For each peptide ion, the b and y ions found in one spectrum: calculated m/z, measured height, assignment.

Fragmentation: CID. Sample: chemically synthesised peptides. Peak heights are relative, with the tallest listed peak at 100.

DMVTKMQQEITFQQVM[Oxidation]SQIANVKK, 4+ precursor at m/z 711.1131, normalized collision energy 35
1452.686 1 b12
1389.752 1 y12
1363.706 1 y23²⁺
1305.618 1 b11
1298.185 1 y22²⁺
1284.119 1 b22²⁺
1248.651 1 y21²⁺
1204.570 1 b10
1177.563 1 b20²⁺
1134.080 1 y19²⁺
1133.635 1 y10
1091.486 3 b9
1068.560 1 y18²⁺
1034.566 1 y9
1021.473 1 b17²⁺
1004.530 3 y17²⁺
962.443 1 b8
940.501 7 y16²⁺
909.473 4 y23³⁺
887.531 3 y8
875.980 16 y15²⁺
865.793 100 y22³⁺
854.905 2 b14²⁺
819.438 20 y14²⁺
800.499 4 y7
790.876 3 b13²⁺
768.914 12 y13²⁺
756.389 4 y19³⁺
706.326 1 b6
695.380 12 y12²⁺
672.440 8 y6
670.023 2 y17³⁺
653.312 7 b11²⁺
631.350 4 y11²⁺
627.336 2 y16³⁺
602.789 4 b10²⁺
584.322 5 y15³⁺
575.286 1 b5
567.321 1 y10²⁺
559.356 3 y5
546.628 7 y14³⁺
546.247 7 b9²⁺
512.945 2 y13³⁺
488.319 1 y4
463.922 1 y12³⁺
447.191 2 b4
444.269 1 y8²⁺
421.236 1 y11³⁺
374.276 1 y3
346.143 3 b3
345.527 1 y9³⁺
296.515 1 y8³⁺
288.147 1 b5²⁺
280.182 1 y5²⁺
275.208 1 y2
247.075 6 b2
224.818 1 y6³⁺

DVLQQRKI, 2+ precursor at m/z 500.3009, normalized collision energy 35
884.568 1 y7
868.500 2 b7
785.499 14 y6
740.405 7 b6
672.415 33 y5
584.304 5 b5
544.357 28 y4
456.245 7 b4
442.787 100 y7²⁺
434.754 11 b7²⁺
416.298 8 y3
393.253 58 y6²⁺
336.711 12 y5²⁺
328.187 23 b3
272.682 1 y4²⁺
260.197 4 y2
215.103 10 b2

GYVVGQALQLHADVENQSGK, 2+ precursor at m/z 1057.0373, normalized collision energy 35
1966.962 3 b19
1909.940 2 b18
1822.908 6 b17
1694.850 40 b16
1694.846 40 y16
1637.824 8 y15
1580.807 29 b15
1509.766 51 y14
1451.764 24 b14
1438.729 62 y13
1325.644 40 y12
1237.669 31 b12
1197.586 79 y11
1166.632 42 b11
1084.502 100 y10
1029.573 60 b10
1028.526 10 y19²⁺
955.474 12 b18²⁺
947.443 54 y9
916.489 10 b9
911.958 4 b17²⁺
897.461 64 y17²⁺
876.406 35 y8
847.928 40 b16²⁺
847.926 40 y16²⁺
819.416 5 y15²⁺
788.430 11 b8
761.379 40 y7
755.386 12 y14²⁺
726.386 10 b14²⁺
719.868 1 y13²⁺
675.346 21 b7
663.326 2 y12²⁺
662.310 20 y6
604.309 7 b6
599.297 2 y11²⁺
583.819 3 b11²⁺
533.268 19 y5
476.250 1 b5
419.229 9 b4
419.225 9 y4
320.160 4 b3

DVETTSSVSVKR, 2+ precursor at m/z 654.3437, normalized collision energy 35
1133.568 1 b11
1093.585 35 y10
964.542 62 y9
906.405 2 b9
863.495 74 y8
819.373 1 b8
762.447 100 y7
720.305 4 b7
675.415 46 y6
633.273 4 b6
596.830 84 y11²⁺
588.383 34 y5
567.288 1 b11²⁺
547.296 89 y10²⁺
546.241 5 b5
489.314 56 y4
482.775 59 y9²⁺
445.193 15 b4
432.251 4 y8²⁺
402.282 10 y3
381.727 7 y7²⁺
344.145 15 b3
303.214 10 y2
215.103 15 b2

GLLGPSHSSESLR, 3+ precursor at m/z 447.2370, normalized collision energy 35
1056.507 1 y10
749.394 1 b8
678.342 1 y6
591.310 27 y5
585.299 100 y11²⁺
528.757 68 y10²⁺
525.303 4 b6
504.278 5 y4
500.246 29 y9²⁺
418.717 16 b9²⁺
408.204 7 y7²⁺
375.235 5 y3
375.201 5 b8²⁺
341.218 8 b4
339.674 2 y6²⁺
331.685 5 b7²⁺
296.158 4 y5²⁺
288.203 1 y2
284.197 9 b3
188.121 2 y3²⁺
175.119 5 y1
171.113 9 b2

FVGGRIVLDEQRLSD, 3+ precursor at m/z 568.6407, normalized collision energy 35
1214.653 1 b11
1187.627 1 y10
1086.594 1 b10
1074.543 1 y9
975.474 1 y8
957.552 1 b9
862.390 2 y7
842.525 1 b8
785.939 4 b14²⁺
778.923 2 y14²⁺
747.363 2 y6
742.423 5 b13²⁺
729.441 100 b7
700.878 1 y12²⁺
685.881 2 b12²⁺
672.367 1 y11²⁺
630.372 1 b6
618.321 2 y5
607.830 1 b11²⁺
594.317 1 y10²⁺
543.801 2 b10²⁺
537.775 1 y9²⁺
517.288 1 b5
490.262 1 y4
488.241 1 y8²⁺
479.279 1 b9²⁺
431.699 1 y7²⁺
421.766 1 b8²⁺
374.185 1 y6²⁺
365.224 1 b7²⁺
361.187 1 b4
334.161 1 y3
315.690 1 b6²⁺
309.664 1 y5²⁺
304.166 1 b3
259.148 1 b5²⁺
247.144 6 b2
221.077 1 y2

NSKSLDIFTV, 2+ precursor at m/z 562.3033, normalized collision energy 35
1009.556 1 y9
1006.520 6 b9
922.524 4 y8
905.473 44 b8
794.429 3 y7
758.404 46 b7
707.397 1 y6
645.320 12 b6
594.313 8 y5
530.293 14 b5
503.764 100 b9²⁺
479.286 5 y4
453.240 10 b8²⁺
417.209 2 b4
379.706 1 b7²⁺
366.202 24 y3
330.177 3 b3
323.164 1 b6²⁺
219.134 19 y2
202.082 1 b2

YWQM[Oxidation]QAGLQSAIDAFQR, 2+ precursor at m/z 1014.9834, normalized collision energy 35
1854.848 12 b16
1726.789 12 b15
1679.817 2 y15
1579.721 16 b14
1551.758 24 y14
1508.684 19 b13
1404.723 21 y13
1393.657 43 b12
1280.573 14 b11
1276.664 49 y12
1209.536 11 b10
1205.627 100 y11
1148.606 20 y10
1122.504 34 b9
1035.522 57 y9
994.445 32 b8
933.452 8 y16²⁺
907.463 82 y8
881.361 8 b7
840.412 33 y15²⁺
824.340 25 b6
820.431 32 y7
776.383 4 y14²⁺
753.302 13 b5
749.394 41 y6
702.865 1 y13²⁺
636.310 81 y5
625.244 8 b4
521.283 38 y4
518.265 1 y9²⁺
478.208 6 b3
454.235 1 y8²⁺
450.246 20 y3
350.150 4 b2
303.178 4 y2

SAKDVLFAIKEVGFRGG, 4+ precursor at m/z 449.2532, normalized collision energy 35
1293.731 1 y12
1202.678 1 b11
1180.647 1 y11
1073.635 1 b10
1033.579 1 y10
962.542 1 y9
945.540 1 b9
849.458 1 y8
832.456 1 b8
831.472 1 b15²⁺
761.419 4 b7
754.417 1 y14²⁺
753.422 1 b14²⁺
721.363 1 y7
679.888 1 b13²⁺
651.377 4 b12²⁺
647.369 1 y12²⁺
614.351 35 b6
601.843 8 b11²⁺
590.827 100 y11²⁺
573.658 2 b16³⁺
569.658 1 y16³⁺
554.651 1 b15³⁺
545.979 7 y15³⁺
537.321 1 b10²⁺
517.293 93 y10²⁺
503.280 1 y14³⁺
502.617 5 b14³⁺
501.267 21 b5
493.252 9 y5
481.775 31 y9²⁺
473.274 3 b9²⁺
464.938 1 y13³⁺
453.594 1 b13³⁺
436.230 5 y4
434.587 4 b12³⁺
431.915 4 y12³⁺
425.233 12 y8²⁺
416.732 10 b8²⁺
401.564 1 b11³⁺
394.221 90 y11³⁺
381.213 14 b7²⁺
361.185 1 y7²⁺
358.550 2 b10³⁺
345.198 11 y10³⁺
321.519 1 y9³⁺
307.679 18 b6²⁺
296.664 1 y6²⁺
289.162 1 y3
287.171 1 b3
251.137 1 b5²⁺
247.130 3 y5²⁺
159.076 1 b2
145.085 1 y3²⁺
133.061 1 y2

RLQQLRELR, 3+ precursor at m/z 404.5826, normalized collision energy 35
814.489 1 y6
795.495 1 b6
686.431 1 y5
639.394 4 b5
573.347 1 y4
528.320 55 y8²⁺
526.310 16 b4
519.314 29 b8²⁺
471.778 15 y7²⁺
462.772 93 b7²⁺
417.246 15 y3
407.748 1 y6²⁺
398.251 48 b3
343.719 3 y5²⁺
320.200 1 b5²⁺
288.203 100 y2
287.177 2 y4²⁺
270.192 12 b2
263.658 3 b4²⁺
209.126 1 y3²⁺
199.629 3 b3²⁺
175.119 21 y1
144.605 1 y2²⁺

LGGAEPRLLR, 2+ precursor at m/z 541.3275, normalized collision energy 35
968.564 1 y9
911.542 3 y8
907.536 40 b9
854.521 1 y7
794.452 6 b8
783.484 2 y6
681.368 5 b7
654.441 20 y5
557.388 2 y4
525.267 2 b6
484.785 12 y9²⁺
456.275 15 y8²⁺
454.272 3 b9²⁺
428.214 8 b5
401.287 10 y3
392.245 1 y6²⁺
341.188 3 b7²⁺
327.724 100 y5²⁺
299.171 3 b4
288.203 4 y2
228.134 5 b3
175.119 15 y1
171.113 4 b2

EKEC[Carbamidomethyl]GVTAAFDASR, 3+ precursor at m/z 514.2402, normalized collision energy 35
994.495 1 y10
946.430 5 b9
875.393 6 b8
838.405 10 y8
804.356 6 b7
737.358 15 y7
706.335 3 y13²⁺
703.308 12 b6
683.801 4 b13²⁺
666.321 42 y6
642.288 3 y12²⁺
640.285 10 b12²⁺
604.766 8 b11²⁺
595.283 100 y5
577.767 4 y11²⁺
547.253 19 b10²⁺
547.218 19 b4
473.719 72 b9²⁺
469.241 2 y9²⁺
448.215 49 y4
438.200 26 b8²⁺
419.706 26 y8²⁺
402.681 8 b7²⁺
387.187 1 b3
369.182 10 y7²⁺
352.158 4 b6²⁺
333.664 28 y6²⁺
333.188 28 y3
302.623 1 b5²⁺
298.145 20 y5²⁺
274.113 1 b4²⁺
262.151 7 y2
258.145 2 b2
224.611 1 y4²⁺
175.119 3 y1
167.098 1 y3²⁺